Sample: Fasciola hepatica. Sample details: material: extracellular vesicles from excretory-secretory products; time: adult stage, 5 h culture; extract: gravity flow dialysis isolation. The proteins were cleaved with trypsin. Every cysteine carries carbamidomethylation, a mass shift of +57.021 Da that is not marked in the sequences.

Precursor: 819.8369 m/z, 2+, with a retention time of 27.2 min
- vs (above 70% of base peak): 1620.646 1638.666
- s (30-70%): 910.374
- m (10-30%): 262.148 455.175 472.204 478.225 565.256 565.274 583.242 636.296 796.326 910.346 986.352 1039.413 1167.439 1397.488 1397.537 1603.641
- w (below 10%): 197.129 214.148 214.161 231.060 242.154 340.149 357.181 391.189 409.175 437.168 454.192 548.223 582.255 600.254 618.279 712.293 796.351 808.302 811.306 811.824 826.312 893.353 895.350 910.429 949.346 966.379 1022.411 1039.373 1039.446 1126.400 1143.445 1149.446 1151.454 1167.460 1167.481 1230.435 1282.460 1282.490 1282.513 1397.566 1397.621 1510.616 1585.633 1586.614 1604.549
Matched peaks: 231.060 int DD; 242.154 b2; 262.148 y2; 340.149 b3-NH3; 357.181 b3; 391.189 y3; 454.192 b4-H2O; 455.175 b4-NH3; 472.204 b4; 478.225 y4; 548.223 y5-NH3; 565.256 y5; 582.255 b5-H2O; 583.242 b5-NH3; 600.254 b5; 618.279 y6-H2O; 636.296 y6; 712.293 b6-NH3; 796.326 y7; 826.312 b7-NH3; 893.353 y8-NH3; 910.374 y8; 986.352 b8-NH3; 1039.413 y9; 1143.445 b10-H2O; 1149.446 y10-H2O; 1167.460 y10; 1282.490 y11; 1397.537 y12; 1510.616 y13; 1638.666 precursor
Peptide: QLDDQENCASSESR
Certainty: 99%
Mass error: +0.3 ppm
Bonds covered: 12 of 13
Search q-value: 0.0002
Source protein: Peptidoglycan recognition protein family domain-containing protein (D915_006630, A0A4E0RP37)
Protein's organism: Fasciola hepatica
Residues the ladder does not order: S13-R14